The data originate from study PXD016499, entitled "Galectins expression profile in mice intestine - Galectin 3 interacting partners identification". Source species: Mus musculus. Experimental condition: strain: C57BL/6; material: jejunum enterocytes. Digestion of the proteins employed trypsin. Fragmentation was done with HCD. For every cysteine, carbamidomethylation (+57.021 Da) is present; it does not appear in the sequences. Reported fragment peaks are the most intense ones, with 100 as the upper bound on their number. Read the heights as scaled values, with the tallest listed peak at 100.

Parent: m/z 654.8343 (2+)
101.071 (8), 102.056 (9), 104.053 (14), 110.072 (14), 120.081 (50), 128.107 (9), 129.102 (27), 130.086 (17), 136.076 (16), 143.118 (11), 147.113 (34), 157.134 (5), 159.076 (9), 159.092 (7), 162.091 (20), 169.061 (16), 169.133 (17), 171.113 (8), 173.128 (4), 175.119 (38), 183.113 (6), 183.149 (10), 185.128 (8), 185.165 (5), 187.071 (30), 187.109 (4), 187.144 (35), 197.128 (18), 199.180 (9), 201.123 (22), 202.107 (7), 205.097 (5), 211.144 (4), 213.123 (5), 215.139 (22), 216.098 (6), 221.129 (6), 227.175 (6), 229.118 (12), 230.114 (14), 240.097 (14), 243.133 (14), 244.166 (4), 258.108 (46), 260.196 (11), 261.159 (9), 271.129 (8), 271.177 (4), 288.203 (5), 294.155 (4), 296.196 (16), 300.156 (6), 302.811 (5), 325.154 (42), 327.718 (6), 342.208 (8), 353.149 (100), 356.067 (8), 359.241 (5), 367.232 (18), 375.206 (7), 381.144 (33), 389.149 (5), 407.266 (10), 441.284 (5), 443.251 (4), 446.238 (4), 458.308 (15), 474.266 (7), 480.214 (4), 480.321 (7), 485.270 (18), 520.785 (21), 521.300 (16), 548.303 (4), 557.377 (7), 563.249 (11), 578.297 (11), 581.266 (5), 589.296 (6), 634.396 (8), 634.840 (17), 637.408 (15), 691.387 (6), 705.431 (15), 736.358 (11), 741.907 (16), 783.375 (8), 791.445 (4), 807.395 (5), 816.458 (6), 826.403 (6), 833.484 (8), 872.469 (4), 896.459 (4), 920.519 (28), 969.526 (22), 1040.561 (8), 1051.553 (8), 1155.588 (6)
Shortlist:
#1 (ac)-SGAMSQALNFIK (good, 85%)
#2 another sequence or form (speculative, 15%)
PTMs: acetylation on the N-terminus
Elemental formula: C57H93N15O18S
Calculated mass: 1307.6544 Da
Taxon: Mus musculus
Neutral mass: 1307.654 Da
Ion assignments: 147.113 [y1 +K] | 260.196 [y2 +I] | 407.266 [y3 +F] | 521.300 [y4 +N] | 634.396 [y5 +L] | 705.431 [y6 +A] | 833.484 [y7 +Q] | 920.519 [y8 +S] | 1051.553 [y9 +M] | 187.071 [b2 +(ac)-SG] | 258.108 [b3 +A] | 389.149 [b4 +M] | 129.102 [y1-H2O] | 130.086 [y1-NH3] | 816.458 [y7-NH3] | 169.061 [b2-H2O] | 240.097 [b3-H2O] | 102.056 [a1] | 159.076 [a2] | 230.114 [a3] | 375.206 [internal-LNF] | 446.238 [internal-ALNF] | 101.071 [imm(Q)] | 104.053 [imm(M)] | 120.081 [imm(F)]